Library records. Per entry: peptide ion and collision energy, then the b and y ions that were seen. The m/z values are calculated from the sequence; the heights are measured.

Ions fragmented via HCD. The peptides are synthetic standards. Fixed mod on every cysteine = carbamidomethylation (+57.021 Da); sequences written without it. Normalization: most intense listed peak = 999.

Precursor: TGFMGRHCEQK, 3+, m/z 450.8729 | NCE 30
147.113 | 140 [y1];
159.076 | 230 [b2];
275.171 | 70 [y2];
306.145 | 90 [b3];
404.214 | 40 [y3];
457.717 | 390 [y7^2+];
523.237 | 779 [y8^2+];
538.724 | 70 [b9^2+];
564.245 | 70 [y4];
596.771 | 689 [y9^2+];
602.753 | 20 [b10^2+];
625.282 | 999 [y10^2+];
650.308 | 20 [b6];
701.304 | 50 [y5];
914.426 | 80 [y7];
947.397 | 20 [b8];
1045.467 | 50 [y8]

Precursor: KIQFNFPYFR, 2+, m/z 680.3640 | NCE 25
175.119 | 170 [y1];
242.186 | 180 [b2];
322.187 | 60 [y2];
370.245 | 150 [b3];
485.251 | 50 [y3];
517.313 | 90 [b4];
559.775 | 150 [y8^2+];
582.303 | 679 [y4];
616.317 | 70 [y9^2+];
631.356 | 80 [b5];
729.372 | 490 [y5];
778.425 | 140 [b6];
843.415 | 400 [y6];
990.483 | 559 [y7];
1038.541 | 40 [b8];
1118.542 | 999 [y8];
1185.609 | 50 [b9];
1231.626 | 440 [y9]

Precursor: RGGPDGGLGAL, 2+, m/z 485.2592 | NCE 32
132.102 | 450 [y1];
203.139 | 160 [y2];
260.160 | 50 [y3];
270.630 | 10 [b6^2+];
299.141 | 60 [b7^2+];
355.683 | 130 [b8^2+];
384.193 | 170 [b9^2+];
419.712 | 20 [b10^2+];
483.231 | 120 [b5];
540.253 | 30 [b6];
597.274 | 609 [b7];
710.358 | 270 [b8];
767.379 | 999 [b9];
838.417 | 490 [b10]

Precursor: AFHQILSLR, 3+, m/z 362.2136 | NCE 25
175.119 | 140 [y1];
188.121 | 20 [y3^2+];
219.113 | 10 [b2];
242.619 | 10 [b4^2+];
244.663 | 20 [y4^2+];
288.203 | 80 [y2];
299.161 | 20 [b5^2+];
356.172 | 80 [b3];
375.235 | 999 [y3];
433.764 | 120 [y7^2+];
484.230 | 260 [b4];
488.319 | 330 [y4];
507.298 | 90 [y8^2+];
597.314 | 270 [b5];
601.403 | 50 [y5];
729.462 | 90 [y6]

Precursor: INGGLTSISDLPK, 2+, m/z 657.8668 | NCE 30
147.113 | 100 [y1];
228.134 | 320 [b2];
244.166 | 500 [y2];
285.156 | 80 [b3];
342.177 | 230 [b4];
357.250 | 160 [y3];
472.277 | 70 [y4];
559.309 | 250 [y5];
601.325 | 30 [y12^2+];
643.341 | 10 [b7];
672.393 | 180 [y6];
759.425 | 460 [y7];
860.472 | 999 [y8];
958.484 | 40 [b10];
973.556 | 170 [y9];
1030.578 | 170 [y10];
1087.599 | 789 [y11];
1201.642 | 240 [y12]

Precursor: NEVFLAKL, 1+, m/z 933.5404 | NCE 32
244.093 | 529 [b2];
260.197 | 190 [y2];
331.234 | 130 [y3];
343.161 | 999 [b3];
444.318 | 130 [y4];
490.230 | 470 [b4];
591.386 | 150 [y5];
603.314 | 160 [b5];
674.351 | 90 [b6];
690.455 | 50 [y6]

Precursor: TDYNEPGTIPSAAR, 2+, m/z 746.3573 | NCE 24
175.119 | 20 [y1];
217.082 | 20 [b2];
246.156 | 20 [y2];
380.145 | 40 [b3];
435.246 | 50 [y9^2+];
494.188 | 60 [b4];
501.278 | 350 [y5];
614.362 | 50 [y6];
623.231 | 280 [b5];
638.320 | 10 [y12^2+];
772.431 | 50 [y8];
869.484 | 999 [y9];
878.353 | 20 [b8];
991.437 | 60 [b9];
998.527 | 80 [y10];
1112.569 | 60 [y11];
1275.633 | 20 [y12]

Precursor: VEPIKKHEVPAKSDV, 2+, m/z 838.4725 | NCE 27
229.118 | 90 [b2];
448.240 | 60 [y4];
519.277 | 40 [y5];
616.330 | 450 [y6];
678.904 | 320 [b12^2+];
695.445 | 80 [b6];
715.398 | 100 [y7];
722.420 | 80 [b13^2+];
724.417 | 999 [y13^2+];
779.933 | 410 [b14^2+];
788.938 | 110 [y14^2+];
832.504 | 110 [b7];
961.547 | 60 [b8];
981.500 | 100 [y9];
1060.615 | 300 [b9];
1109.595 | 100 [y10]

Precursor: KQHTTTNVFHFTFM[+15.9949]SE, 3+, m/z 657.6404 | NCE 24
148.060 | 460 [y1];
235.092 | 679 [y2];
382.128 | 70 [y3];
394.220 | 30 [b3];
406.206 | 80 [b7^2+];
455.741 | 70 [b8^2+];
529.275 | 30 [b9^2+];
597.804 | 70 [b10^2+];
671.339 | 100 [b11^2+];
697.363 | 110 [b6];
721.862 | 180 [b12^2+];
795.397 | 380 [b13^2+];
868.914 | 999 [b14^2+];
912.430 | 300 [b15^2+]

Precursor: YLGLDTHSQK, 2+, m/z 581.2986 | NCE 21
147.113 | 80 [y1];
277.155 | 400 [b2];
334.176 | 120 [b3];
362.203 | 70 [y3];
443.225 | 500 [y8^2+];
447.260 | 50 [b4];
499.262 | 40 [y4];
499.767 | 260 [y9^2+];
562.287 | 50 [b5];
600.310 | 110 [y5];
715.337 | 260 [y6];
800.394 | 60 [b7];
828.421 | 70 [y7];
885.442 | 999 [y8];
998.527 | 60 [y9];
1015.484 | 50 [b9]

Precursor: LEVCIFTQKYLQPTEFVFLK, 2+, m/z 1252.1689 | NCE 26
147.113 | 30 [y1];
243.134 | 30 [b2];
260.197 | 90 [y2];
342.202 | 20 [b3];
407.265 | 400 [y3];
502.233 | 130 [b4];
506.334 | 110 [y4];
615.317 | 180 [b5];
653.402 | 180 [y5];
762.385 | 170 [b6];
782.445 | 60 [y6];
863.433 | 110 [b7];
925.971 | 100 [b15^2+];
945.014 | 90 [y15^2+];
980.545 | 999 [y8];
991.492 | 190 [b8];
999.506 | 150 [b16^2+];
1001.556 | 80 [y16^2+];
1049.040 | 180 [b17^2+];
1081.571 | 180 [y17^2+];
1108.604 | 310 [y9];
1119.587 | 170 [b9];
1122.574 | 160 [b18^2+];
1131.106 | 280 [y18^2+];
1179.116 | 110 [b19^2+];
1221.688 | 220 [y10];
1282.650 | 250 [b10];
1384.751 | 370 [y11];
1395.734 | 260 [b11];
1512.846 | 160 [y12];
1523.793 | 370 [b12];
1640.905 | 30 [y13];
1741.952 | 60 [y14]

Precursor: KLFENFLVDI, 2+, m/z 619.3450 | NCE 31
132.102 | 400 [y1];
242.186 | 30 [b2];
247.129 | 999 [y2];
316.674 | 20 [b5^2+];
346.197 | 80 [y3];
389.255 | 70 [b3];
390.208 | 30 [b6^2+];
518.297 | 80 [b4];
632.340 | 200 [b5];
779.409 | 769 [b6];
892.493 | 639 [b7];
991.561 | 360 [b8];
1106.588 | 280 [b9]

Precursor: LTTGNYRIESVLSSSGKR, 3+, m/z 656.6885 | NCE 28
175.119 | 60 [y1];
215.139 | 200 [b2];
267.653 | 20 [y5^2+];
311.169 | 50 [y6^2+];
360.235 | 20 [y3];
367.711 | 70 [y7^2+];
417.246 | 10 [y8^2+];
447.267 | 40 [y4];
460.762 | 20 [y9^2+];
524.775 | 20 [b9^2+];
525.283 | 10 [y10^2+];
534.299 | 120 [y5];
568.291 | 30 [b10^2+];
617.825 | 20 [b11^2+];
621.331 | 360 [y6];
659.875 | 30 [y12^2+];
734.416 | 200 [y7];
741.407 | 50 [y13^2+];
798.429 | 50 [y14^2+];
806.416 | 20 [b7];
826.939 | 250 [y15^2+];
833.484 | 20 [y8];
877.463 | 999 [y16^2+];
919.500 | 40 [b8];
920.516 | 60 [y9];
927.987 | 340 [y17^2+];
1048.542 | 20 [b9];
1049.559 | 20 [y10];
1135.574 | 30 [b10];
1234.643 | 50 [b11]

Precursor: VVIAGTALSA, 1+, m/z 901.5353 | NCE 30
177.087 | 78 [y2];
199.144 | 656 [b2];
290.171 | 94 [y3];
312.228 | 749 [b3];
383.265 | 671 [b4];
440.287 | 172 [b5];
519.277 | 62 [y6];
541.334 | 406 [b6];
590.314 | 109 [y7];
612.372 | 999 [b7];
703.398 | 78 [y8];
725.456 | 234 [b8];
812.488 | 62 [b9]